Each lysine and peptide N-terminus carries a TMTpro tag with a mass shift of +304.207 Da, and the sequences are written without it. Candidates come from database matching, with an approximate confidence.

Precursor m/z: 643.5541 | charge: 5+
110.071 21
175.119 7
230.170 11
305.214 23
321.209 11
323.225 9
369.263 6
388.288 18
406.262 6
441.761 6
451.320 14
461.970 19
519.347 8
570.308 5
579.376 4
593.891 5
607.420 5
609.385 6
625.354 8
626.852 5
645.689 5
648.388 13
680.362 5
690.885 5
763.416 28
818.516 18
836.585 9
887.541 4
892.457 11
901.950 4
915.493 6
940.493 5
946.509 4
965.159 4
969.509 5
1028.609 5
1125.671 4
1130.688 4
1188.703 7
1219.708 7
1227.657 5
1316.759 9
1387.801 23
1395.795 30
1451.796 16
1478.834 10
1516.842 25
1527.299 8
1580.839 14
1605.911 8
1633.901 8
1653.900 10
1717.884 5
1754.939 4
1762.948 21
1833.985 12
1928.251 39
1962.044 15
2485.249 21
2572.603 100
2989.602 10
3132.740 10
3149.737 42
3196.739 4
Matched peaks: 1395.795 is b7, 763.416 is b4, 1516.842 is y10-CH4SO, 305.214 is cleaved tag, 1387.801 is y9-CH4SO, 110.071 is immonium H, 1762.948 is b10, 818.516 is y4-CH4SO, 1451.796 is y9, 1962.044 is b12, 1580.839 is y10, 451.320 is y1, 648.388 is b3, 1833.985 is b11, 892.457 is b5, 1478.834 is b8-H2O, 1653.900 is y11-CH4SO, 1316.759 is y8-CH4SO, 519.347 is b2, 1605.911 is a9, 1633.901 is b9, 1188.703 is y7-CH4SO, 406.262 is b1, 441.761 is y4++, 690.885 is y8++, 570.308 is y6++, 626.852 is y7++, 1717.884 is y11, 1754.939 is y12-CH4SO, 579.376 is y2
Call: TLEDEAKTHEAQIQEM(+15.99)RQK
Assignment confidence: firm
PTMs: oxidation on M16
Mass error: +1.9 ppm
Share of listed intensity explained: 48%
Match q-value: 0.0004
Protein's organism: Mus musculus
Neutral mass: 3212.734 Da
Order taken from the database: A6-K7, Q14-E15, M16-R17

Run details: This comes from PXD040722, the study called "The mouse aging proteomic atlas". Sample origin: Mus musculus. Conditions of this sample: strain: C57BL/6J; genotype: wild type; mixed in run: ages 6, 15, 24 and 30 months. Digested with trypsin. MS instrument: Orbitrap Fusion Lumos.